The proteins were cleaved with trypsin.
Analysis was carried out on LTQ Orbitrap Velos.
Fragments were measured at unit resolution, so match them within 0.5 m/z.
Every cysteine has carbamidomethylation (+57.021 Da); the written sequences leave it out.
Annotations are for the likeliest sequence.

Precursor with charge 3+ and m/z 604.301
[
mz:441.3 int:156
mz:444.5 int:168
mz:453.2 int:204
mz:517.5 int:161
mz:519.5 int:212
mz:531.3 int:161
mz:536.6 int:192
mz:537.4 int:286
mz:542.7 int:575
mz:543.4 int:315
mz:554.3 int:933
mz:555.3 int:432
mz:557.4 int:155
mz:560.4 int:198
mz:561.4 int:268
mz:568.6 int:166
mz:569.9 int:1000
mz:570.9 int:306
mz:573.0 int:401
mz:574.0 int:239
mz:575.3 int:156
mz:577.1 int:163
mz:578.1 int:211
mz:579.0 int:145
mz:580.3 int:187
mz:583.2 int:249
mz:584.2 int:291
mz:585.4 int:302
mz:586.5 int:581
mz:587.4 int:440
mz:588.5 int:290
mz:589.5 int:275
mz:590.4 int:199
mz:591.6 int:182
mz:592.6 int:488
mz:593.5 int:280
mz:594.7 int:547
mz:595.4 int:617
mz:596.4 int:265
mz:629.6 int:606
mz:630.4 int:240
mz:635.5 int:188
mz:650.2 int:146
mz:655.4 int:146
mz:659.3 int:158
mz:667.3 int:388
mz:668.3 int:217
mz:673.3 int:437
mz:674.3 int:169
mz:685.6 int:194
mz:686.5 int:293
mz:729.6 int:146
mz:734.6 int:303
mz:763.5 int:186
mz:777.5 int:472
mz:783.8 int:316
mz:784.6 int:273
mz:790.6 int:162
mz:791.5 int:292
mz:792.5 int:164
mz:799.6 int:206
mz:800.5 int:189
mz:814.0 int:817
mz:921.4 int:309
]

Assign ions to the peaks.
* 453.2 = y3 +YDR
* 554.3 = y4 +T
* 667.3 = y5 +I
* 519.5 = y8^2 +QNQ
* 569.9 = y9^2 +T
* 635.5 = y10^2 +M
* 441.3 = b4
* 673.3 = b6 +TM
* 573.0 = b10^2
* 629.6 = b11^2 +I
* 655.4 = b6-18
* 555.3 = y4 13C
* 668.3 = y5 13C
* 674.3 = b6 13C

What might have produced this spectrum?
LVDITMTQNQITYDR
Chance of being right: 99%

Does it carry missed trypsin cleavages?
The peptide contains none.

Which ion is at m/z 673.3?
m/z 673.3 is b6: the first 6 residues (LVDITM), charge 1+.

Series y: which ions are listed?
y3, y4, y5, y8, y9 and y10.

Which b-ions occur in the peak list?
b4, b6, b10 and b11.